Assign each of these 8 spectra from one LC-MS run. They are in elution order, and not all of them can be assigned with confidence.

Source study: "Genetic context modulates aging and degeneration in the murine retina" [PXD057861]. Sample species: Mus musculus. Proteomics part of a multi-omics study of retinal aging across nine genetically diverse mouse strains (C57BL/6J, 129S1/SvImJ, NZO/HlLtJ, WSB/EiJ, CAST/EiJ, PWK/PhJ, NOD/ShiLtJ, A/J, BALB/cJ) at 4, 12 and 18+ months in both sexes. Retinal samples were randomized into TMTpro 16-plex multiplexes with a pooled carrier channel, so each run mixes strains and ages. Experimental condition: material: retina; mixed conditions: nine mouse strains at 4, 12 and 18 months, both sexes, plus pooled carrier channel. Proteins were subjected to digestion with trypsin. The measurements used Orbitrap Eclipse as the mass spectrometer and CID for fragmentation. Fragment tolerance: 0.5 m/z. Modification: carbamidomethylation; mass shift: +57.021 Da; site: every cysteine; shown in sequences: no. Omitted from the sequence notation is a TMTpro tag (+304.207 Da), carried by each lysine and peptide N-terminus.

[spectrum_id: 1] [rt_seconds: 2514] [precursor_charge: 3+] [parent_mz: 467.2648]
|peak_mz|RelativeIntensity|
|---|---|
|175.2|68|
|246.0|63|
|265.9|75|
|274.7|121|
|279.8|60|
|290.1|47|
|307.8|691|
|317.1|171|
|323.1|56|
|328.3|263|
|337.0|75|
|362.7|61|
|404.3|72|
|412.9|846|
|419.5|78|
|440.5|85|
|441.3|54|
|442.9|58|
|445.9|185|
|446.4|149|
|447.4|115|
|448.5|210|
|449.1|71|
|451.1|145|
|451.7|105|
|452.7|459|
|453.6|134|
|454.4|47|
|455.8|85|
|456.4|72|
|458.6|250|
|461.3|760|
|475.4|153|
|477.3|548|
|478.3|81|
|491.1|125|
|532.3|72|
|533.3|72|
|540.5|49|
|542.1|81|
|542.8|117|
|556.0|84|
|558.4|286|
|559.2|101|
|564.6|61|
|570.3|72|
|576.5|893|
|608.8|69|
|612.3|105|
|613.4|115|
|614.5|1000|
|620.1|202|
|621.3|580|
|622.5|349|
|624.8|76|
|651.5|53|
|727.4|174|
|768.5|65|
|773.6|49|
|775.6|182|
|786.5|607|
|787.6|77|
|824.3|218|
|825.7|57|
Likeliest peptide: GLTPLHCAAR
Confidence: 99%
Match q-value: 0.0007; Measured neutral mass: 1398.773 Da; Specificity: one end was not made by the enzyme
Assignments:
175.2: y1 +R
246.0: y2 +A
317.1: y3 +A
477.3: y4 +C
614.5: y5 +H
307.8: y5 2+
727.4: y6 +L
824.3: y7 +P
412.9: y7 2+
475.4: b2 +GL
576.5: b3 +T
786.5: b5 +PL
613.4: b9 2+
558.4: b3-H2O
768.5: b5-H2O
461.3: precursor-H2O 3+
478.3: y4 isotope
559.2: b3-H2O isotope
787.6: b5 isotope

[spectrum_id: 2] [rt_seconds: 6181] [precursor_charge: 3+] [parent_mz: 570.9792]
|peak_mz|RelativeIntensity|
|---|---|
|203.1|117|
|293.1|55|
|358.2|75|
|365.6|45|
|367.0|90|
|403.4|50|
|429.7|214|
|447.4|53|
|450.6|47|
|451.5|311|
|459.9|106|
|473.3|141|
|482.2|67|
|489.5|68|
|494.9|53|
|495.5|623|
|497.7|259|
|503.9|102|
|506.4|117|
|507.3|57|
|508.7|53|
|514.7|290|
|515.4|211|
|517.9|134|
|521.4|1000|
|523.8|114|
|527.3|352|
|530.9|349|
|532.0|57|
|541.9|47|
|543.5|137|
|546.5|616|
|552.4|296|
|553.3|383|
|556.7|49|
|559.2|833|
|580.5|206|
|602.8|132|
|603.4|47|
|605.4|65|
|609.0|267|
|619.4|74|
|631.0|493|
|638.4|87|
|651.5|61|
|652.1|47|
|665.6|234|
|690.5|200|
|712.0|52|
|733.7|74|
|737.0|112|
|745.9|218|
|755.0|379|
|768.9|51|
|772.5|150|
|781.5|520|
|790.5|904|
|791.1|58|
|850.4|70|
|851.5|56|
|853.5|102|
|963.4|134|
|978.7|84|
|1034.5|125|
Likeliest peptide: AAVPSGASTGIYEAL
Confidence: 90%
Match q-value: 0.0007; Measured neutral mass: 1709.916 Da; Specificity: one end was not made by the enzyme
Assignments:
203.1: y2 +AL
495.5: y4 +YE
665.6: y6 +GI
853.5: y8 +ST
447.4: b2 +AA
546.5: b3 +V
473.3: b8 2+
523.8: b9 2+ +T
552.4: b10 2+ +G
609.0: b11 2+ +I
690.5: b12 2+ +Y
755.0: b13 2+ +E
790.5: b14 2+ +A
543.5: b10-H2O 2+
781.5: b14-H2O 2+

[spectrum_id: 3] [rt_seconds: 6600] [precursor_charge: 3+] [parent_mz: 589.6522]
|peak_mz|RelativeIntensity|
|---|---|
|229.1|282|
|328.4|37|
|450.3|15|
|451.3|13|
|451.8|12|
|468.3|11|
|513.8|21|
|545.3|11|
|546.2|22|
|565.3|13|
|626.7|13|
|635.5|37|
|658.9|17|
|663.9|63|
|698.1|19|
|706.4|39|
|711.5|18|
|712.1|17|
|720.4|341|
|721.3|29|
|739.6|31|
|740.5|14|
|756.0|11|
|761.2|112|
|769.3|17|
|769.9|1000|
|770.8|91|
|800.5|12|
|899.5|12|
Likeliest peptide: YASICQQNGIVPI
Confidence: 80%
Other candidates: YASICQQNGLVPI 10%
These differ only by I and L, which have the same mass.
Measured neutral mass: 1765.935 Da
Assignments, assuming the first:
229.1: y2 +PI
328.4: y3 +V
739.6: b4
635.5: b8 2+
663.9: b9 2+ +G
720.4: b10 2+ +I
769.9: b11 2+ +V
761.2: b11-H2O 2+

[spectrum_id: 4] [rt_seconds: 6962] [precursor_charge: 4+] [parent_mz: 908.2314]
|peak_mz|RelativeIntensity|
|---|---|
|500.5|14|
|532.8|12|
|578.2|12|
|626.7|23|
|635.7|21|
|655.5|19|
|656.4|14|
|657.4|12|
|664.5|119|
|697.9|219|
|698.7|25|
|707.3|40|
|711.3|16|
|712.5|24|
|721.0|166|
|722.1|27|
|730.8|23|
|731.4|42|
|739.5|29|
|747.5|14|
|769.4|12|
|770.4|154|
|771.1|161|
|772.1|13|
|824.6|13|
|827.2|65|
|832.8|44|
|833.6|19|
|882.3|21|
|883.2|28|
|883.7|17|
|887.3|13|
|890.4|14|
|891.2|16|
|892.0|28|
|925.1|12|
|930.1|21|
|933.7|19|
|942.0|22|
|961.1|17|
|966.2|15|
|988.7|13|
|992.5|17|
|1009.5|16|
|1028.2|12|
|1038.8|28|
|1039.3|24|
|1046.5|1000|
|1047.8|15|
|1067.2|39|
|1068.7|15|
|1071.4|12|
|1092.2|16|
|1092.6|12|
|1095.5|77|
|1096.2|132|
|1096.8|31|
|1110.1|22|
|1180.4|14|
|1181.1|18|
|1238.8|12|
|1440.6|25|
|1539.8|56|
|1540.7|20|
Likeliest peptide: YASICQQN[Deamidated]GIVPIVEPEILPDGDHDLK
Confidence: 85%
Measured neutral mass: 3628.896 Da
Assignments:
827.2: y12 2+
1046.5: y16 2+
697.9: y16 3+
1095.5: y17 2+ +V
730.8: y17 3+
739.5: b4
664.5: b9 2+
1440.6: b10 +I
721.0: b10 2+
1539.8: b11 +V
770.4: b11 2+
1540.7: b11 isotope

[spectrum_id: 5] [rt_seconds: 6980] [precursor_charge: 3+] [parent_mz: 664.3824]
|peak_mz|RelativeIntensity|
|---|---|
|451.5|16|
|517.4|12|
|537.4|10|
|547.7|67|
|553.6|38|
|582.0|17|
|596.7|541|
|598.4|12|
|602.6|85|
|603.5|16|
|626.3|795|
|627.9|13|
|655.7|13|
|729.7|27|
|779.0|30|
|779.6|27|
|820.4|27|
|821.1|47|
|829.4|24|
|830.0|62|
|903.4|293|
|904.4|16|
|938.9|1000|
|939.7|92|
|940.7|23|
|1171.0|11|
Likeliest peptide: VETGILRPGMVVTFAP
Confidence: 85%
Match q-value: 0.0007; Measured neutral mass: 1990.125 Da; Specificity: one end was not made by the enzyme
Assignments:
729.7: b11 2+
779.0: b12 2+ +V
829.4: b13 2+ +T
903.4: b14 2+ +F
938.9: b15 2+ +A
820.4: b13-H2O 2+

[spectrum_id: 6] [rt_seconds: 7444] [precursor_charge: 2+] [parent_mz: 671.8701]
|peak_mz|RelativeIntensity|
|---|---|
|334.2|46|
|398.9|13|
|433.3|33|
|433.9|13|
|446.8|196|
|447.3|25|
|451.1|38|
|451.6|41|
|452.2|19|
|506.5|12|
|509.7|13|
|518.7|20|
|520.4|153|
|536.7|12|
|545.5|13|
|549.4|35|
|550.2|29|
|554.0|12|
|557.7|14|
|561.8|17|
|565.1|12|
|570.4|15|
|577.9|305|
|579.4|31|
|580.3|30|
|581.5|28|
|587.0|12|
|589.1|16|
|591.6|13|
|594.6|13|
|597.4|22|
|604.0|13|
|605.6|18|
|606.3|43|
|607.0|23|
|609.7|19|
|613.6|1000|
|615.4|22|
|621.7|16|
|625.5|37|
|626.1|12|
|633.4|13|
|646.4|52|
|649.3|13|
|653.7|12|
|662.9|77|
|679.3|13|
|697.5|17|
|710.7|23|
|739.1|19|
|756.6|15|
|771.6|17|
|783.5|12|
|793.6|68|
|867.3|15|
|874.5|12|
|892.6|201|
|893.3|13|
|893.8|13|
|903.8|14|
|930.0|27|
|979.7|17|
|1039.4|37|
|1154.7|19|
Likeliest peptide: NVQFVFDAV
Confidence: 90%
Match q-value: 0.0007; Measured neutral mass: 1341.726 Da; Specificity: one end was not made by the enzyme
Assignments:
451.1: y4
646.4: b3 +NVQ
793.6: b4 +F
892.6: b5 +V
1039.4: b6 +F
433.3: y4-H2O
662.9: precursor-H2O 2+

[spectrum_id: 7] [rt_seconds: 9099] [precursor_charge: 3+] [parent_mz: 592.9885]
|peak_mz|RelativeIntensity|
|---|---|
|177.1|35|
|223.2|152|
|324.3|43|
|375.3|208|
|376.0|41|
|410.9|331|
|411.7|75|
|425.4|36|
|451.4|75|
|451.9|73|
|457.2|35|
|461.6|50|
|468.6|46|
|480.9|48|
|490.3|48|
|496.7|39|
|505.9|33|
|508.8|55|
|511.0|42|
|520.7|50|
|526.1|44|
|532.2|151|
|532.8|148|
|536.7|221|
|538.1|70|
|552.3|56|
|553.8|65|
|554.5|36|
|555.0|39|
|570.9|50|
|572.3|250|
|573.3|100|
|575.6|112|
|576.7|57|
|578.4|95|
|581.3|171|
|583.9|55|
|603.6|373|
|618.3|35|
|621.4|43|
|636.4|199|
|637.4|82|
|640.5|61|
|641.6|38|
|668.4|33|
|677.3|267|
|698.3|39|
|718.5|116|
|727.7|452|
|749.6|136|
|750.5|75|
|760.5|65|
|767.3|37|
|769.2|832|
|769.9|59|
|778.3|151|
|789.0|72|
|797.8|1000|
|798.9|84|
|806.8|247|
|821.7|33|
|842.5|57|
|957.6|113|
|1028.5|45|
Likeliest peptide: AIFLADGNVFTTGF
Confidence: 90%
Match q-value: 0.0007; Measured neutral mass: 1775.944 Da; Specificity: one end was not made by the enzyme
Assignments:
223.2: y2 +GF
324.3: y3 +T
572.3: y5 +FT
842.5: y8 +GNV
957.6: y9 +D
1028.5: y10 +A
636.4: b3 +AIF
749.6: b4 +L
375.3: b4 2+
410.9: b5 2+ +A
603.6: b9 2+
677.3: b10 2+ +F
727.7: b11 2+ +T
778.3: b12 2+ +T
806.8: b13 2+ +G
718.5: b11-H2O 2+
769.2: b12-H2O 2+
797.8: b13-H2O 2+
573.3: y5 isotope
637.4: b3 isotope
750.5: b4 isotope

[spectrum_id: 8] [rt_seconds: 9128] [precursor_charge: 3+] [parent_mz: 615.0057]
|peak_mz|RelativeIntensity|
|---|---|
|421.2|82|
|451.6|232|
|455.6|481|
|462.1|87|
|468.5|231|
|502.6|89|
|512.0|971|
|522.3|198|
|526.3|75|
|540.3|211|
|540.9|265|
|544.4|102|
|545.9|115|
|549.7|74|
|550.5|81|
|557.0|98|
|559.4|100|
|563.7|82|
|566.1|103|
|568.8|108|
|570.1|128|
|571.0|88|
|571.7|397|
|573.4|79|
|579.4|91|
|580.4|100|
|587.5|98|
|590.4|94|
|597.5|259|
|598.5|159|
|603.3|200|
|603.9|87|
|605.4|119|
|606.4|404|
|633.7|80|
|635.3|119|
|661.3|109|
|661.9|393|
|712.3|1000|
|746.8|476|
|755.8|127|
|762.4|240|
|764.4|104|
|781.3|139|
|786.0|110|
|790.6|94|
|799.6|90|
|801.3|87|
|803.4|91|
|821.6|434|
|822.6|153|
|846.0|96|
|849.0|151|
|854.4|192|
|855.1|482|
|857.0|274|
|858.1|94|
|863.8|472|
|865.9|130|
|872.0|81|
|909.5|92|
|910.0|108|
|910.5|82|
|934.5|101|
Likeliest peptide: LTVSGFLGELTSSEV
Confidence: 90%
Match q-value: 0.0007; Measured neutral mass: 1841.995 Da; Specificity: one end was not made by the enzyme
Assignments:
421.2: y4
522.3: y5 +T
635.3: y6 +L
764.4: y7 +E
821.6: y8 +G
934.5: y9 +L
762.4: b5
909.5: b6 +F
512.0: b7 2+ +L
712.3: b11 2+
755.8: b12 2+ +S
863.8: b14 2+ +SE
746.8: b12-H2O 2+
822.6: y8 isotope